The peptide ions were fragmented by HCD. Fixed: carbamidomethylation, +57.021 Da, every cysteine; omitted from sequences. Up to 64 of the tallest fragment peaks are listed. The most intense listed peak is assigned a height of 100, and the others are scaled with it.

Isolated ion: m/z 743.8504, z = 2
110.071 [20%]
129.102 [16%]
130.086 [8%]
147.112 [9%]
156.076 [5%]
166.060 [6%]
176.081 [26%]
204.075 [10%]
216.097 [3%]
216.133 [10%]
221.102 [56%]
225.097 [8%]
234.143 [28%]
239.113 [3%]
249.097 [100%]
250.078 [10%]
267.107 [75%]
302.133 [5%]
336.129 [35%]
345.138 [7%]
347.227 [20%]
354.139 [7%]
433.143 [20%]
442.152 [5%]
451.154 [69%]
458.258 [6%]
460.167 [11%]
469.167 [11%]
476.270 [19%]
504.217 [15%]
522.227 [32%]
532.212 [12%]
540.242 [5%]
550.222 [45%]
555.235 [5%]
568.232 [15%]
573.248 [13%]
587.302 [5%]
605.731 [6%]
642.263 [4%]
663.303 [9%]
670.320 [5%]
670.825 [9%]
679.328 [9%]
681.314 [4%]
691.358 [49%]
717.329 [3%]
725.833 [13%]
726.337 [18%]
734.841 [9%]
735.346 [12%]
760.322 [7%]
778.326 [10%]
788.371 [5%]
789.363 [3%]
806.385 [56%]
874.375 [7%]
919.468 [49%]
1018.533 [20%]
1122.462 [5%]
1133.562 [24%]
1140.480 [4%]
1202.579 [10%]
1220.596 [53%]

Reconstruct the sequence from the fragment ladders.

The precursor sits at m/z 743.8504 with charge 2+, so the neutral mass is 1485.686 Da.

y series read C-terminus first; origin at water plus a proton (19.018):
y1 147.112: +128.094 = K
y2 234.143: +87.031 = S
y3 347.227: +113.084 = L/I
y4 476.270: +129.043 = E
y6 691.358: +215.088 = a gap consistent with N + T, or Q + S
y7 806.385: +115.027 = D
y8 919.468: +113.083 = L/I
y9 1018.533: +99.065 = V
y10 1133.562: +115.029 = D
y11 1220.596: +87.034 = S
From the last y ion to the whole peptide (MH+): 266.10 = a gap consistent with E + H

The b-ion series, read from the N-terminus, with a start of 1.007 (one proton):
b2 267.107: +266.100 = a gap consistent with E + H
b3 354.139: +87.032 = S
b4 469.167: +115.028 = D
b5 568.232: +99.065 = V
b6 681.314: +113.082 = L/I
b? 1140.480: +459.166 = an unassigned stretch
Difference between MH+ less water and the last b ion: 328.20 = an unassigned stretch

These steps get as far as <266.100>SDVLD<215.088>ELSK, leaving the gaps open. Mass does not tell L from I, so L stands for either.

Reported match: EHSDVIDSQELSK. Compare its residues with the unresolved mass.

266.100 = EH (calculated 266.102)
215.088 = SQ (calculated 215.091)
Total: 1485.695 Da calculated, 1485.686 Da from the precursor.

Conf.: 99%
Annotated peaks: b2-H2O = 249.10; b2 = 267.11; b4-H2O = 451.15; y7 = 806.39; y11 = 1220.60; y6 = 691.36; y8 = 919.47; b5-H2O = 550.22; b3-H2O = 336.13; y2 = 234.14; y10 = 1133.56; y9 = 1018.53; Imm-H = 110.07; y3 = 347.23; y4 = 476.27; y1-H2O = 129.10; b5 = 568.23; precursor-H2O^2+ isotope = 735.35; b4 = 469.17; internal-DSQE = 460.17; y2-H2O = 216.13; b7-H2O = 778.33; y11-H2O = 1202.58; b6-H2O = 663.30; y12^2+ = 679.33; precursor-H2O^2+ = 734.84; y1 = 147.11; internal-HS = 225.10; y1-NH3 = 130.09; internal-SQE = 345.14; b3 = 354.14; y4-H2O = 458.26; a5 = 540.24; b10-H2O = 1122.46; y7-H2O = 788.37; internal-SDV = 302.13; y5-NH3 = 587.30; y12-H2O^2+ = 670.32; b10 = 1140.48; b6 = 681.31; internal-SQ = 216.10; a2 = 239.11; y7-NH3 = 789.36